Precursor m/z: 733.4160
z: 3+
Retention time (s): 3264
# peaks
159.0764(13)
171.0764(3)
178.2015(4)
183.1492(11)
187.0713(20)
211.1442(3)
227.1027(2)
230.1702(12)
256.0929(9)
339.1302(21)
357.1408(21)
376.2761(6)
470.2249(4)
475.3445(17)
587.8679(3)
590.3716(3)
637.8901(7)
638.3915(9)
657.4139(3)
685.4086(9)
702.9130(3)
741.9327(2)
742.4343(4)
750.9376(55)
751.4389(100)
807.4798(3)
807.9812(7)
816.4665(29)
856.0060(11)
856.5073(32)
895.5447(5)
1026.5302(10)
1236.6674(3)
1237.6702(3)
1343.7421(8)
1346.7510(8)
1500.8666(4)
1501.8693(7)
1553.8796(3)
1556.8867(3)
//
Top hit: DASTIPIPETK[TMT6plex]PEDVK[TMT6plex]
Certainty: 0.99
Lower-ranked matches: none in contention
PTMs: a TMT 6/10/11-plex tag on K11 and a TMT 6/10/11-plex tag on K16; Theoretical neutral mass: 2197.2248 Da; Precursor error: +0.6 ppm; Explained intensity: 55%; Cleavages seen: 9 of 15; From protein: High mobility group nucleosome-binding domain-containing protein 5 (Hmgn5, Q9JL35); Location: 54-69; Neutral mass: 2197.226 Da
Fragment ions: 376.28 y1; 475.34 y2; 590.37 y3; 816.47 y5; 637.89 y7(2+); 1500.87 y9; 750.94 y9(2+); 807.48 y10(2+); 856.01 y11(2+); 187.07 b2; 741.93 y9-H2O(2+); 256.09 b3-H2O; 357.14 b4-H2O; 470.22 b5-H2O; 159.08 a2; 183.15 int(IP-CO); 211.14 int(IP); 227.10 int(PE); 685.41 int(PETK[TMT6plex]); 895.54 int(PIPETK[TMT6plex]); 230.17 cleaved tag; 638.39 y7(2+) isotope; 742.43 y9-H2O(2+) isotope; 1501.87 y9 isotope

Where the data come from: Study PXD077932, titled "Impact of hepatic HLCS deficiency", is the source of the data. The origin of the sample is Mus musculus. Conditions of this sample: run type: fraction series; material: liver; genotype: Hlcs floxed; time: 24 h fasted; tmt mix: eGFP-injected control and iCre-injected Hlcs liver knockout; fraction: 18. Enzyme used for proteolysis: trypsin. Mass spectrometer Orbitrap Fusion Lumos, fragmentation HCD.